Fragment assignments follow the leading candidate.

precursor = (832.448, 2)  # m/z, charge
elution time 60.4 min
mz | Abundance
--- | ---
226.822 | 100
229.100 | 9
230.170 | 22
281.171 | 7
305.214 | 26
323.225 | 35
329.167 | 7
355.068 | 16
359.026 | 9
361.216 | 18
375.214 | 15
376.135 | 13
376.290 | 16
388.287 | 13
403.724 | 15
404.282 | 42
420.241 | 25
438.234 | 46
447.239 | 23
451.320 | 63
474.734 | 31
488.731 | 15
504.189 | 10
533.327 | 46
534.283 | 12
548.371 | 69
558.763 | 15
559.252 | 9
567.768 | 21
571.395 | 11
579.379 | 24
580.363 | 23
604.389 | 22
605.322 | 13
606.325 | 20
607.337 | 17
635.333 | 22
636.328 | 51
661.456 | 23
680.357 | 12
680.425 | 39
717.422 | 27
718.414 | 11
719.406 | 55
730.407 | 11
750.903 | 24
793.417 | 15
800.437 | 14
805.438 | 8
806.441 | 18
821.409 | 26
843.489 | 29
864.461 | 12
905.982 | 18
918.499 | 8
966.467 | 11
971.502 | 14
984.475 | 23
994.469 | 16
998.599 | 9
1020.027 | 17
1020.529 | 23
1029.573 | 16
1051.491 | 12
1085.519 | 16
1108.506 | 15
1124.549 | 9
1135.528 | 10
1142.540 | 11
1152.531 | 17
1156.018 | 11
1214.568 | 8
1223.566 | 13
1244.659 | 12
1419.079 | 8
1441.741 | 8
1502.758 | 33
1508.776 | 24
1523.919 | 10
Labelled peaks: 451.320 is y1+, 579.379 is y3+, 680.425 is y4+, 843.489 is y5+, 1029.573 is y6+, 1244.659 is y8+, 420.241 is b1+, 534.283 is b2+, 635.333 is b3+, 821.409 is b4+, 984.475 is b5+, 1085.519 is b6+, 1142.540 is b7+, 966.467 is b5-H2O+, 607.337 is a3+, 793.417 is a4+, 305.214 is tag ion
Top candidate: (+304.21)-DNTWYTGAK(+304.21) (firm)
Modified residues: a TMTpro tag on the N-terminus and a TMTpro tag on K9
Elemental formula: C63[13C]14H116N14[15N]4O22
Matched intensity: 24%
Cleavages seen: 8 of 8
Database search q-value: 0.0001

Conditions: Proteolytic enzyme: trypsin. The peptides were measured on Orbitrap Fusion Lumos.